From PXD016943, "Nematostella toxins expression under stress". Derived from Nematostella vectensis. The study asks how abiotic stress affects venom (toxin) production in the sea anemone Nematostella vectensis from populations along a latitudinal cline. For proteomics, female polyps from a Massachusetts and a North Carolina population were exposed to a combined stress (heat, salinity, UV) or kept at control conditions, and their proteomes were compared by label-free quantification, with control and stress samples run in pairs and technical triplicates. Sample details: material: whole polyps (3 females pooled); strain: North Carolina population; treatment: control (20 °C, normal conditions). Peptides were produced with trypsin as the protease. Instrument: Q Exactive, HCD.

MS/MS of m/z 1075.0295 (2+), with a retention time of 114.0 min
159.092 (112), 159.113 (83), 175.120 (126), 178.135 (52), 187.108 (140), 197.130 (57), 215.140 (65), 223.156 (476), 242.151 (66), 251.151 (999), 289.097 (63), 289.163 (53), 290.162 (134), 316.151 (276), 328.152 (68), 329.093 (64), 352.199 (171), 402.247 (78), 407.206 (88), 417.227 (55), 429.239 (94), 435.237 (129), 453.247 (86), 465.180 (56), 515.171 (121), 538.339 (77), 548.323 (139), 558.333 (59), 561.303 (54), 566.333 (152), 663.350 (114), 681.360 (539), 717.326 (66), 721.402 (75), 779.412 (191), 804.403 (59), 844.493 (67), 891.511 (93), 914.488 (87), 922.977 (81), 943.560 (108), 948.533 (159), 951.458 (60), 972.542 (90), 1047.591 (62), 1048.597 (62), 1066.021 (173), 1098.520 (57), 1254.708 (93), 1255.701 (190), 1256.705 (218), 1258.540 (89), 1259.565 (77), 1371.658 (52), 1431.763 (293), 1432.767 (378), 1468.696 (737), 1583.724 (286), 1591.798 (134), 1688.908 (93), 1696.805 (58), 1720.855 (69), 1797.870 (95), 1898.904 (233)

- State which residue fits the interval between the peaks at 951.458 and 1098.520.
  Here the gap is 147.062, a match for phenylalanine (F) with its residue mass of 147.068.

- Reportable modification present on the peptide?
  Yes. Mods: carbamidomethylation on C9.

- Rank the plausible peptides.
  HLTTIDPIC[Carbamidomethyl]FGDAFTGVER
Confidence in the match: very high, 99%
Could also be: none

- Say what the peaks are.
  175.120 y1
197.130 internal LT-H2O
215.140 internal LT
223.156 a2
251.151 b2
352.199 b3
435.237 b4-H2O
453.247 b4
538.339 a5
548.323 b5-H2O
561.303 y5
566.333 b5
663.350 b6-H2O
681.360 b6
779.412 y7
951.458 y9
1066.021 parent-H2O++
1098.520 y10
1468.696 y13
1583.724 y14
1696.805 y15
1797.870 y16
1898.904 y17

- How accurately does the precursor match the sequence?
  Calculation gives m/z 1075.0228, hence an error of +6.3 ppm.

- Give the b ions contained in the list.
  b2, b3, b4, b5 and b6.

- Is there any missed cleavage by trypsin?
  Zero.